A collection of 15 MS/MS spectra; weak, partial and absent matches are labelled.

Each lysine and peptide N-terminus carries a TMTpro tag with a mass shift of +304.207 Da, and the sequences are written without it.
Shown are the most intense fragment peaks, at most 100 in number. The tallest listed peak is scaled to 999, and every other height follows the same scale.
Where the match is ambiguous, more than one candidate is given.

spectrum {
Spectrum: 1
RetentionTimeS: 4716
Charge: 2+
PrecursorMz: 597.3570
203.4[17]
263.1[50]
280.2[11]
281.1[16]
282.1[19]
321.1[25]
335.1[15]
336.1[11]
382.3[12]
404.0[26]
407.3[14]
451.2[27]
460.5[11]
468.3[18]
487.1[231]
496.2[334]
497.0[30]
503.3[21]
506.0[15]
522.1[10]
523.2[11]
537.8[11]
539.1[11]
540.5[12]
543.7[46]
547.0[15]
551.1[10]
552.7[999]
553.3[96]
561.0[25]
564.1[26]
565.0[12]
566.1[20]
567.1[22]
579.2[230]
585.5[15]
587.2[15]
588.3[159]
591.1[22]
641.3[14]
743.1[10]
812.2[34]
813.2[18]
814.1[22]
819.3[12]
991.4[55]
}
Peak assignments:
991.4	b7
588.3	prec-H2O++
Putative peptide: VVSTQTALA
Confidence: 0.55

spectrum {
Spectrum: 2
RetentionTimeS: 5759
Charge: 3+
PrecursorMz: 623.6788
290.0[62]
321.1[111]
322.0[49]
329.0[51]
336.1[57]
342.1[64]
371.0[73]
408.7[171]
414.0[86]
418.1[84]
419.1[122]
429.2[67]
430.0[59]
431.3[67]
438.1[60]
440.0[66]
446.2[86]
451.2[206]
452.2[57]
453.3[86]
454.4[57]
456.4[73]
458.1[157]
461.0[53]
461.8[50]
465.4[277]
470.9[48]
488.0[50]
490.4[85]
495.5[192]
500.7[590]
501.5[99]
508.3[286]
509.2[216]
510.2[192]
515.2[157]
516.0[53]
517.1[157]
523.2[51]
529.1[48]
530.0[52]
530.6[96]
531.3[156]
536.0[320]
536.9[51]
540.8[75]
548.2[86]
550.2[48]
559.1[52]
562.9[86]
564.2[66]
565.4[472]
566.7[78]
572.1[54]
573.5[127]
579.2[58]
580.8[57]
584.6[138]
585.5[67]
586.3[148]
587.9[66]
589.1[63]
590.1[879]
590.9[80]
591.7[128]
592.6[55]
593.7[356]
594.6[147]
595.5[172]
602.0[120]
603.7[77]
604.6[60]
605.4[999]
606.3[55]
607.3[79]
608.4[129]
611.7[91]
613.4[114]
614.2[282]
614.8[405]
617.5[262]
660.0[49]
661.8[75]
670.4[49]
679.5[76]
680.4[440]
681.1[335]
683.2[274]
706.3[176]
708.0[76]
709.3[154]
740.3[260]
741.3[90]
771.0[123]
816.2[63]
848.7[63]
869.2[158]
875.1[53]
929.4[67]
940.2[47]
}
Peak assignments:
329.0	y3
458.1	y4
529.1	y5
683.2	y7
740.3	y8
869.2	y9
940.2	y10
562.9	y12++
929.4	b6
500.7	b7++
565.4	b8++
593.7	b9++
706.3	b12++
771.0	b13++
586.3	a3 or y6
741.3	y8 M+1
Putative peptide: PVLMALAEGPGAEGPR
Confidence: 0.90
Monoisotopic mass: 1868.0151 Da | Organism: Homo sapiens

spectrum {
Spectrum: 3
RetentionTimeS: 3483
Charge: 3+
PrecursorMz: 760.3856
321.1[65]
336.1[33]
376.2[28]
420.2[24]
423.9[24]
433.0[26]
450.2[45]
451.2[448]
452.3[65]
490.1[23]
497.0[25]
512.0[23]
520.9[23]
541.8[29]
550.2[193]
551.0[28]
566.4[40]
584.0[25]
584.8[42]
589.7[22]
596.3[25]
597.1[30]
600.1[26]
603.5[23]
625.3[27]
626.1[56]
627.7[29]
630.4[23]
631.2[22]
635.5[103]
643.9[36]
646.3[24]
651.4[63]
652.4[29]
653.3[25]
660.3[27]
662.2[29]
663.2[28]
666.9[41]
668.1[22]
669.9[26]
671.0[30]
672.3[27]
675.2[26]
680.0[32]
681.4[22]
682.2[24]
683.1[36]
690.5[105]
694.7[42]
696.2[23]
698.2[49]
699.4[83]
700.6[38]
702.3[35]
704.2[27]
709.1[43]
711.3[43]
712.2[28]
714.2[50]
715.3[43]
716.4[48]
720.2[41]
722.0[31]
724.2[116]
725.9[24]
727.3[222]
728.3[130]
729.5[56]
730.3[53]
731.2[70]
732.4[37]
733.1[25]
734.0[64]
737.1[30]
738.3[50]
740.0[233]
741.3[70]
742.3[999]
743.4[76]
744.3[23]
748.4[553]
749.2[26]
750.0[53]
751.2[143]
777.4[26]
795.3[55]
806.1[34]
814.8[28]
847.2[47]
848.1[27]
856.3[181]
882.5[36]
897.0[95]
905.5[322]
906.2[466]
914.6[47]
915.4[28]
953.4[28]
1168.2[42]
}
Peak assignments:
451.2	y1
550.2	y2
651.4	y3
738.3	y4
795.3	y5
882.5	y6
376.2	b1
662.2	b4
953.4	b7
635.5	b10++
699.4	b11++
690.5	b11-H2O++
856.3	b15-H2O++
906.2	b16-H2O++
452.3	y1 M+1
551.0	y2 M+1
652.4	y3 M+1
Putative peptide: ANGDGSM(+15.99)SQTQSGSTVK
Confidence: 0.90
Monoisotopic mass: 2278.1356 Da | Organism: Achromobacter lyticus | Termini: one end was not made by the enzyme

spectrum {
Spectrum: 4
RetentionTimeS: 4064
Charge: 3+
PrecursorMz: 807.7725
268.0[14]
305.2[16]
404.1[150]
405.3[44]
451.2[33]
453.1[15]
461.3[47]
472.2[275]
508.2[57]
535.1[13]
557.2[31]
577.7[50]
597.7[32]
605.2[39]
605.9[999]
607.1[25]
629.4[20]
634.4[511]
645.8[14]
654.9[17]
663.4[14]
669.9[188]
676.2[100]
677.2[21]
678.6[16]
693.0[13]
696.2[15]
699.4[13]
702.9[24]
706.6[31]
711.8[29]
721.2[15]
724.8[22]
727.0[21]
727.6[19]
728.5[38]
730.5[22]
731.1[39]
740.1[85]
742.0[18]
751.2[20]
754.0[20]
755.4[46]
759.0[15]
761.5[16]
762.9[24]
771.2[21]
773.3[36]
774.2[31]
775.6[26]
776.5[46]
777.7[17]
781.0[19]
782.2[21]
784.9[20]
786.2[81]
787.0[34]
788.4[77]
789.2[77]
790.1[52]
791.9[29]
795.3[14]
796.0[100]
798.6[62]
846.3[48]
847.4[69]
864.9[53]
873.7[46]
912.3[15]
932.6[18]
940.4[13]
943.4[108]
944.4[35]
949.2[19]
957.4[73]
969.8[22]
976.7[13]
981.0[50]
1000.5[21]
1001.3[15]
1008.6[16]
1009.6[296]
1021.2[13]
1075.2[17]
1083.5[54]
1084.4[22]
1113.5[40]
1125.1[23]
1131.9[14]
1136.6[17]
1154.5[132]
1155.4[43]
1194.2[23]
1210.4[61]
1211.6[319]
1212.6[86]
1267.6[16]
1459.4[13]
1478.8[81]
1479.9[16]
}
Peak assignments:
451.2	y1
508.2	y2
676.2	y4
846.3	y6
943.4	y7
472.2	y7++
1113.5	y9
557.2	y9++
1210.4	y10
605.9	y10++
634.4	y11++
669.9	y12++
727.0	y13++
755.4	y14++
847.4	y16++
981.0	y19++
1009.6	y20++
404.1	b1
461.3	b2
1083.5	b9
1154.5	b10
577.7	b10++
1211.6	b11
740.1	b14++
788.4	b15++
957.4	b19++
405.3	b1 M+1
677.2	y4 M+1
944.4	y7 M+1
1084.4	b9 M+1
1155.4	b10 M+1
1212.6	b11 M+1
Putative peptide: VGPP(+15.99)GPSGNAGPP(+15.99)GPP(+15.99)GPAGK
Confidence: 0.70

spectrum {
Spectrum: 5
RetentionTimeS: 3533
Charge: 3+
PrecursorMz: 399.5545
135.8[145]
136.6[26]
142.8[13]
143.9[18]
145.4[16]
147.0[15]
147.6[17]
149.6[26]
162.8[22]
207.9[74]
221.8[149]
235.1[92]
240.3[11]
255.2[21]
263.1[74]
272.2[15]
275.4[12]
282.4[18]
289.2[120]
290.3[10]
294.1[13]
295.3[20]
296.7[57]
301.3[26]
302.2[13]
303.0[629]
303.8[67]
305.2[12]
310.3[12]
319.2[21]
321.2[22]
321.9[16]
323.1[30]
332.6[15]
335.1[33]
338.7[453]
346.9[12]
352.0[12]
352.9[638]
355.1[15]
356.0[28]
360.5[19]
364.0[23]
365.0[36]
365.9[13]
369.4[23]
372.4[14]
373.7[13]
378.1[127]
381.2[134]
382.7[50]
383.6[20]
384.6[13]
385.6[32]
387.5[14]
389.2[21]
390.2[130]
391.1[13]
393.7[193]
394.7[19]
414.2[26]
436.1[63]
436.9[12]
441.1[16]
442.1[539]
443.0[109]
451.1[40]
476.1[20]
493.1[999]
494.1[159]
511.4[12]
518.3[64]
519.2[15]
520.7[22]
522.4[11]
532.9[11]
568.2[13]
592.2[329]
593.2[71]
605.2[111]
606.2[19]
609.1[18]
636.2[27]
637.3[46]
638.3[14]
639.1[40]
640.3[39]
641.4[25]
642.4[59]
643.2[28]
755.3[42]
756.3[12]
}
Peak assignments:
289.2	y2
436.1	y3
493.1	y4
592.2	y5
296.7	y5++
755.3	y6
378.1	y6++
442.1	b1
221.8	b1++
605.2	b2
303.0	b2++
352.9	b3++
381.2	b4++
414.2	a1
393.7	prec-H2O+++
135.8	imm(Y)
436.9	y3 M+1
443.0	b1 M+1
494.1	y4 M+1
593.2	y5 M+1
606.2	b2 M+1
756.3	y6 M+1
Putative peptide: HYVGFNR
Confidence: 0.95
Monoisotopic mass: 1195.6423 Da | Organism: Homo sapiens | Termini: one end was not made by the enzyme

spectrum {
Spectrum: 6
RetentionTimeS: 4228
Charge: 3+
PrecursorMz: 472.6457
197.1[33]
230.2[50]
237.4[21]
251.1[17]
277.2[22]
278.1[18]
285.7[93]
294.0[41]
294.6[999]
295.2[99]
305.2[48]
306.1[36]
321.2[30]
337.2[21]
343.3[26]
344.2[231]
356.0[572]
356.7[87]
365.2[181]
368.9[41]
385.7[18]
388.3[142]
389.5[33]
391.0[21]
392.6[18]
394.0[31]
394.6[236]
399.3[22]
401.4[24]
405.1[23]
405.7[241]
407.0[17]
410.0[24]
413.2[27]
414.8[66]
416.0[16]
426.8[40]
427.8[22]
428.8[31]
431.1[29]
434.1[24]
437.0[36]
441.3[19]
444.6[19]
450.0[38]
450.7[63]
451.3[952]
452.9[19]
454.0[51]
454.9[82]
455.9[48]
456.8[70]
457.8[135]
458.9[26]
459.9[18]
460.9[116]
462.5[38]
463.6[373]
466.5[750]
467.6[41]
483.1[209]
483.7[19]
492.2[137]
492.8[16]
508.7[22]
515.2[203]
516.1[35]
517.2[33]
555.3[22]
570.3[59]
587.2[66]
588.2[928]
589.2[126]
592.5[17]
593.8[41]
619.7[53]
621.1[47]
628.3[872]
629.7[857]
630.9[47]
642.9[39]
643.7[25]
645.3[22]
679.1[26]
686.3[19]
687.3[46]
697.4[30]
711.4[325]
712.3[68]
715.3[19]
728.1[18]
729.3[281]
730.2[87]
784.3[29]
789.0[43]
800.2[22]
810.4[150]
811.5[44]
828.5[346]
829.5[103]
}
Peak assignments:
588.2	y2
294.6	y2++
687.3	y3
344.2	y3++
394.6	y4++
515.2	b2
628.3	b3
729.3	b4
365.2	b4++
828.5	b5
483.1	b6++
810.4	b5-H2O
405.7	b5-H2O++
451.3	y1 or y5++
466.5	prec-H2O+++
516.1	b2 M+1
589.2	y2 M+1
730.2	b4 M+1
811.5	b5-H2O M+1
829.5	b5 M+1
Putative peptide: PIITVHK
Confidence: 0.95
Monoisotopic mass: 1414.9157 Da | Organism: Homo sapiens

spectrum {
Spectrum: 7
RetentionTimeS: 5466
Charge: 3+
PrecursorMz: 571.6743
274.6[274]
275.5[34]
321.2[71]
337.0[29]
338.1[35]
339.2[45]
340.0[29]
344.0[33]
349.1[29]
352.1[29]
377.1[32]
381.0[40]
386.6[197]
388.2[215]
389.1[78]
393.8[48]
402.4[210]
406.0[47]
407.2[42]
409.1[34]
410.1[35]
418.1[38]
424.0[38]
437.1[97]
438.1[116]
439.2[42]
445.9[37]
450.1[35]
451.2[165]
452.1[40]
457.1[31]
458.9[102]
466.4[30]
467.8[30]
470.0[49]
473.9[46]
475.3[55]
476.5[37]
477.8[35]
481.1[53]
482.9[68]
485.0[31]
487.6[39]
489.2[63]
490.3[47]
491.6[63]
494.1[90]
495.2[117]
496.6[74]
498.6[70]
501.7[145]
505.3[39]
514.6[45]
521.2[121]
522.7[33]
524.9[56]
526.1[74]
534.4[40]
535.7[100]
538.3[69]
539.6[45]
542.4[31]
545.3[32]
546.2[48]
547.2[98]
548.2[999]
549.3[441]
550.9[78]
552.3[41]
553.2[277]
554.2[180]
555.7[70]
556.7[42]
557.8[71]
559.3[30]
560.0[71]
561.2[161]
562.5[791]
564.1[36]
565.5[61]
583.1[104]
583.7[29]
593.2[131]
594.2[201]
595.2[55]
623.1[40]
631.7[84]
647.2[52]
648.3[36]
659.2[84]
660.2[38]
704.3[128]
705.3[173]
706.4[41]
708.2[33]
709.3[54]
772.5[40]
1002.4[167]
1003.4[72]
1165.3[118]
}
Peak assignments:
451.2	y1
548.2	y2
274.6	y2++
418.1	b1
546.2	b2
659.2	b3
772.5	b4
386.6	b4++
1002.4	b6
501.7	b6++
1165.3	b7
583.1	b7++
631.7	b8++
452.1	y1 M+1
549.3	y2 M+1
660.2	b3 M+1
1003.4	b6 M+1
Putative peptide: IQLLDDYPK
Confidence: 0.99
Monoisotopic mass: 1712.0006 Da | Termini: one end was not made by the enzyme

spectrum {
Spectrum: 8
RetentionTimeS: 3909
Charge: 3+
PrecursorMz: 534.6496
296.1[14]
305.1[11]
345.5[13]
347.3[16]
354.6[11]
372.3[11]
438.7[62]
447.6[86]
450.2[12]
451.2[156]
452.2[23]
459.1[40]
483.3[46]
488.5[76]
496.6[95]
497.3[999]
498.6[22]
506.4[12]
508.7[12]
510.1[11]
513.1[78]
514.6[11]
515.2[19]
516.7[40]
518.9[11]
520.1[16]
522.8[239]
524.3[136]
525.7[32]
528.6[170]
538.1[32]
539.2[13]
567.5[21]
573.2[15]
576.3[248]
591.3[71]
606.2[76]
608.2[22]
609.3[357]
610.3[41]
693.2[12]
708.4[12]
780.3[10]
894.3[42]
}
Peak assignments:
451.2	y1
538.1	y2
609.3	y3
498.6	y7++
606.2	b3
780.3	b5
894.3	b6
447.6	b6++
497.3	b7++
576.3	b9++
591.3	y3-H2O
438.7	b6-H2O++
528.6	prec-H2O+++
452.2	y1 M+1
539.2	y2 M+1
610.3	y3 M+1
Putative peptide: STISSNVASK
Confidence: 0.99
Monoisotopic mass: 1600.9281 Da | Organism: Homo sapiens | Termini: one end was not made by the enzyme

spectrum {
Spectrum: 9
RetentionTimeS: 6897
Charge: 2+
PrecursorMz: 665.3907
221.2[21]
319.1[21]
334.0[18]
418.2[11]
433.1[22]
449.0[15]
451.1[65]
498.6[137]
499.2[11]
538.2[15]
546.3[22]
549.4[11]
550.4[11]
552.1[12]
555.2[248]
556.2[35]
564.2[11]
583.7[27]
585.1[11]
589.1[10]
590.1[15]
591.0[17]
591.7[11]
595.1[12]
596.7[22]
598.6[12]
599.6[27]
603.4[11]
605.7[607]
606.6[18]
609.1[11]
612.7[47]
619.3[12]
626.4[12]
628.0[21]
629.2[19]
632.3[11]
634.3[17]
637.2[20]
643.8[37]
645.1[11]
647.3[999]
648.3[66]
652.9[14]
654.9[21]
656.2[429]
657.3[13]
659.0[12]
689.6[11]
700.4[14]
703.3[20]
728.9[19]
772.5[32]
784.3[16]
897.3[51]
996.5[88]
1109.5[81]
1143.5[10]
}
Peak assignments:
546.3	y5
637.2	b3
996.5	b6
1109.5	b7
656.2	prec-H2O++
Putative peptide: QFGFIVLTT
Confidence: 0.80

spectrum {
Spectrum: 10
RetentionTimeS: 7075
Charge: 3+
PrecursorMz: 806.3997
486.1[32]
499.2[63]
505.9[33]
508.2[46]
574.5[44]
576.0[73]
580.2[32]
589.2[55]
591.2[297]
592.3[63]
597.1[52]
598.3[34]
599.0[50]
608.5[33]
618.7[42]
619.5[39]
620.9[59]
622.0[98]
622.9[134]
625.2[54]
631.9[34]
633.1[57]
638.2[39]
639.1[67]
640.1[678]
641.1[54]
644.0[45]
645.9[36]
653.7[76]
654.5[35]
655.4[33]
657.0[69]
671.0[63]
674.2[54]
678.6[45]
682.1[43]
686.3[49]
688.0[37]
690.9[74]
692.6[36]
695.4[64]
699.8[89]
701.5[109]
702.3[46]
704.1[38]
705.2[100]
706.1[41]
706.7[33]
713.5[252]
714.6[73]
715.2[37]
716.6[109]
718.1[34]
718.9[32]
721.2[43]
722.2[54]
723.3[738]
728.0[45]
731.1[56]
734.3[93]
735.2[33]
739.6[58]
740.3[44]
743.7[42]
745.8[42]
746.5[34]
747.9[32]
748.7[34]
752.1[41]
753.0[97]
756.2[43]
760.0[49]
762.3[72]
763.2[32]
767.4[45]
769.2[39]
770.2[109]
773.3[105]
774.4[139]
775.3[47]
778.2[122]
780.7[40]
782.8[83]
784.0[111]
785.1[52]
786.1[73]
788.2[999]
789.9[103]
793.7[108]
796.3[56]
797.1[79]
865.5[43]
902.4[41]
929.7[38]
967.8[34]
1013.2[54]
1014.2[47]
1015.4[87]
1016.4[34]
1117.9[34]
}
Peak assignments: no ion series assigned
Putative peptide: not identified

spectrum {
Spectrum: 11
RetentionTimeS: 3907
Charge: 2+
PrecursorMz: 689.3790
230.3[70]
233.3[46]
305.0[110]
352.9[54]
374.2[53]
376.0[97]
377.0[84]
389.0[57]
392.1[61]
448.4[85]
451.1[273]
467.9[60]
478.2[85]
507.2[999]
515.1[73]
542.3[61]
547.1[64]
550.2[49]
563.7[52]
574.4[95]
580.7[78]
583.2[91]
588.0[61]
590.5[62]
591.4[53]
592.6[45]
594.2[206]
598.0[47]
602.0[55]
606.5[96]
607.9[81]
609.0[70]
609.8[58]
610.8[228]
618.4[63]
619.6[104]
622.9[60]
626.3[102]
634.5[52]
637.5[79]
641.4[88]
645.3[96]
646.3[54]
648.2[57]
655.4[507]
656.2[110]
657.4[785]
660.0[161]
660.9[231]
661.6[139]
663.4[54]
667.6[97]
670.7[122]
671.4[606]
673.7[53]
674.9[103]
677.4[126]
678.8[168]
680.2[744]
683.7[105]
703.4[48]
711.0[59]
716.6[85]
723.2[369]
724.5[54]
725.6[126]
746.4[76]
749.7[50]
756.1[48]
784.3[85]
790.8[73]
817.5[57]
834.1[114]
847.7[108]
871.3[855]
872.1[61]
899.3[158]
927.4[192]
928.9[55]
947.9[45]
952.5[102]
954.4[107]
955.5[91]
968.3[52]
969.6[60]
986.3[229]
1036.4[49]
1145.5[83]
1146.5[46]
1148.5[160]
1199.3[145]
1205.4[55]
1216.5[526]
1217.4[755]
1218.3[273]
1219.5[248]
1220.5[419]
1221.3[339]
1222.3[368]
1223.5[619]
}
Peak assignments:
451.1	y1
655.4	y3
784.3	y4
871.3	y5
986.3	y6
392.1	b1
507.2	b2
594.2	b3
723.2	b4
927.4	b6
899.3	a6
680.2	prec-H2O++
656.2	y3 M+1
Putative peptide: SDSEGFK
Confidence: 0.98
Monoisotopic mass: 1376.7433 Da | Organism: Homo sapiens | Termini: one end was not made by the enzyme

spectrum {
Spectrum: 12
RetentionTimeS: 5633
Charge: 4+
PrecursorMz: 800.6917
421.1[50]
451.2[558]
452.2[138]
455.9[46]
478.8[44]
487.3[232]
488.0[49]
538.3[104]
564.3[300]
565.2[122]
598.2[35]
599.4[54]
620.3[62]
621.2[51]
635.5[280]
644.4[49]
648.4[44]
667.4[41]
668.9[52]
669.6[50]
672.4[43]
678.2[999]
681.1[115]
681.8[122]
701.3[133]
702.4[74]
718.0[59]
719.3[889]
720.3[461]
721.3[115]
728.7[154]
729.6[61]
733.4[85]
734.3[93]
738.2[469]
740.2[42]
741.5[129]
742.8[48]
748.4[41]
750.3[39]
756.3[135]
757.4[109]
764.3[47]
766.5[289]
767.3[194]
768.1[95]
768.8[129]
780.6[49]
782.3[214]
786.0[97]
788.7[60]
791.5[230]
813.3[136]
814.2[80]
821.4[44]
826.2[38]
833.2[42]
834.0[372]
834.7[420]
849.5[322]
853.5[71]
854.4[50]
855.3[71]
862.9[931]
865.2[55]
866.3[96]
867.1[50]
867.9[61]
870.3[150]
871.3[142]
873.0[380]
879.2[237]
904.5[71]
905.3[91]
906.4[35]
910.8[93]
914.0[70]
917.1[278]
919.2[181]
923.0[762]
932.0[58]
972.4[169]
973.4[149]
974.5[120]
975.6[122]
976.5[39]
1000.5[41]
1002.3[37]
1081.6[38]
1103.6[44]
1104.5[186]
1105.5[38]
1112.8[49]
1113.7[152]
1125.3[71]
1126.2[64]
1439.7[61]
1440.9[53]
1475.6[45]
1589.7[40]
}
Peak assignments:
451.2	y1
564.3	y2
635.5	y3
748.4	y4
487.3	y6++
834.0	y15++
919.2	y17++
620.3	b5
719.3	b6
738.2	b15++
766.5	b16++
701.3	b6-H2O
855.3	b8-H2O
786.0	b17-H2O++
421.1	a2
728.7	b15-H2O++ or y12++
862.9	y16++ or b19-H2O++
452.2	y1 M+1
565.2	y2 M+1
702.4	b6-H2O M+1
720.3	b6 M+1
Putative peptide: GSGGGVPGGSETGGLGGPGTPGGGLPQLALK as its M+2 isotope
Confidence: 0.99
Monoisotopic mass: 3196.7337 Da | Organism: Homo sapiens

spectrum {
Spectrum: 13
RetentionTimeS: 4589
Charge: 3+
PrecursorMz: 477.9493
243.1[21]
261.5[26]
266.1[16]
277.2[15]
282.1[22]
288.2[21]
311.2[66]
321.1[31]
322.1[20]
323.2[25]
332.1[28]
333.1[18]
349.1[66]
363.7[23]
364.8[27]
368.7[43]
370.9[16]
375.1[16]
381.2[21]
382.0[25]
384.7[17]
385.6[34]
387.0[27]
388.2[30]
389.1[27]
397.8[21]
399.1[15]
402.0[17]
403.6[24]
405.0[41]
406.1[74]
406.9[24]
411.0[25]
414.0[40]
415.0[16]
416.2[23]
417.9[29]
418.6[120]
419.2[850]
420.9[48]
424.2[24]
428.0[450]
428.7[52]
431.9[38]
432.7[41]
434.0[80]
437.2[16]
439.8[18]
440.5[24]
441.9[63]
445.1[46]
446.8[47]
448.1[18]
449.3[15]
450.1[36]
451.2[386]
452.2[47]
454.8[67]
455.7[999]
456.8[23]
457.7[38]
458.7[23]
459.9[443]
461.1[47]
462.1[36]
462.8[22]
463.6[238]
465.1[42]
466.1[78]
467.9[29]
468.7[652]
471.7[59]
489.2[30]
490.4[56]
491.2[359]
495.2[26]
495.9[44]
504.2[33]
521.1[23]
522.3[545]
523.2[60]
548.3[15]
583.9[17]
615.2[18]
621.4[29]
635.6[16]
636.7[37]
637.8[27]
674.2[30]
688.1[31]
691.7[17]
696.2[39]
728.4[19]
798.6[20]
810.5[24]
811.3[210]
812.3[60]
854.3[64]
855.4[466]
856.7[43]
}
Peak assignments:
451.2	y1
522.3	y2
621.4	y3
696.2	b3
811.3	b4
455.7	b5++
491.2	b6++
434.0	y1-NH3
452.2	y1 M+1
523.2	y2 M+1
812.3	b4 M+1
Putative peptide: YDIDVAK
Confidence: 0.50

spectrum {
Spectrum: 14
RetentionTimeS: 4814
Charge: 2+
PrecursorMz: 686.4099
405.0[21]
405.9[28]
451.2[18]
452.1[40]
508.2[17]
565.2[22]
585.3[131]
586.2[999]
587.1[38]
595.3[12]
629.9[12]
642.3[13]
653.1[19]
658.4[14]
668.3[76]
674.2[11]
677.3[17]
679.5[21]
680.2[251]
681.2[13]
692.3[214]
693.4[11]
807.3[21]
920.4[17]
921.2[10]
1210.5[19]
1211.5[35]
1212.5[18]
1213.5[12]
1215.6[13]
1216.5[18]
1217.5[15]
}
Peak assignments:
451.2	y1
508.2	y2
595.3	y3
692.3	y4
807.3	y5
452.1	b1
565.2	b2
680.2	b3
681.2	b3 M+1
693.4	y4 M+1
Putative peptide: FLDPSGK
Confidence: 0.99
Monoisotopic mass: 1370.8055 Da | Organism: Homo sapiens | Termini: one end was not made by the enzyme

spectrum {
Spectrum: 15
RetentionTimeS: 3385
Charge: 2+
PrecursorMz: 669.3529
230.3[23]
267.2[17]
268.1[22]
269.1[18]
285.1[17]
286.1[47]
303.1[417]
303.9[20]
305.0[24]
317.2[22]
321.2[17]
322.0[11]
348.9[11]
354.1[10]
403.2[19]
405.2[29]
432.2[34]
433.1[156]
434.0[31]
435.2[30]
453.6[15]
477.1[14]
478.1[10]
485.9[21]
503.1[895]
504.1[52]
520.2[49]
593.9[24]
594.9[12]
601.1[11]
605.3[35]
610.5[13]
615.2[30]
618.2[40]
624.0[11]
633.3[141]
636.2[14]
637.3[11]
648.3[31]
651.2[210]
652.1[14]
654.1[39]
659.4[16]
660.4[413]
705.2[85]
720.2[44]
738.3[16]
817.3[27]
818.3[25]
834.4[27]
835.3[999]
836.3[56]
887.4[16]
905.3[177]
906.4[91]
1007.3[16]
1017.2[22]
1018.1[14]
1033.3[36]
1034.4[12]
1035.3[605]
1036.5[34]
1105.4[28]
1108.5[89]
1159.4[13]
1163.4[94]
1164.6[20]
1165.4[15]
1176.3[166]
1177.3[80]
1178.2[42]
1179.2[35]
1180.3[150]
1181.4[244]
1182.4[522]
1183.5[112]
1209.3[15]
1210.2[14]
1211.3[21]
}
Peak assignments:
303.1	y2
432.2	y3
503.1	y4
618.2	y5
705.2	y6
905.3	y8
433.1	b1
520.2	b2
633.3	b3
720.2	b4
835.3	b5
906.4	b6
1035.3	b7
1163.4	b8
286.1	y2-NH3
615.2	b3-H2O
817.3	b5-H2O
405.2	a1
605.3	a3
660.4	prec-H2O++
434.0	b1 M+1
504.1	y4 M+1
836.3	b5 M+1
1036.5	b7 M+1
1164.6	b8 M+1
Putative peptide: QSISDAEQR
Confidence: 0.99
Monoisotopic mass: 1336.6907 Da | Organism: Homo sapiens | Termini: one end was not made by the enzyme

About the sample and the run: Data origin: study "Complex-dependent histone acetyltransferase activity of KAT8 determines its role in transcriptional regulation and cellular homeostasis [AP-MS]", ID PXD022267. Taxon: Homo sapiens. Anti-FLAG M2 immunoprecipitation from THP-1 lysates, on-bead LysC/trypsin digestion, TMTpro 16-plex labelling, high-pH reversed-phase fractionation into superfractions; nanoAcquity UPLC, 50 cm EasySpray column, Orbitrap Fusion Lumos SPS-MS3. Recorded for this sample: strain: THP-1; material: cells, anti-FLAG immunoprecipitate; treatment: anti-FLAG pull-down; mixed bait: parental, FLAG-KANSL2, FLAG-KANSL3, FLAG-KAT8. The proteins were cleaved with trypsin. Peptides were fragmented with CID and the spectra were recorded on Orbitrap Fusion Lumos. Fragments were measured at unit resolution, so match them within 0.5 m/z.